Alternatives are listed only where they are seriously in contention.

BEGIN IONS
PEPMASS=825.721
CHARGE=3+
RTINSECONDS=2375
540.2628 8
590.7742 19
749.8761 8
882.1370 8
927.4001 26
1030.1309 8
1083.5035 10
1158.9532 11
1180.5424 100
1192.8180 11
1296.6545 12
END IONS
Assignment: NFGVGADGVIFAM[Oxidation]PGVNGTDYAMR
Confidence: tentative
Not ruled out: nothing close
Matched peaks: 540.2628 -> y4, 590.7742 -> y11++, 927.4001 -> y8, 1180.5424 -> y11

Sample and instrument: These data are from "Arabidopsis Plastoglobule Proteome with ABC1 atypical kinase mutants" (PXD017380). The sample derives from Arabidopsis thaliana. Recorded for this sample: strain: Col-0; time: 2.5 weeks growth; medium: soil, 16 hour photoperiod. The protein sample was treated with trypsin for digestion. Recorded on Q Exactive.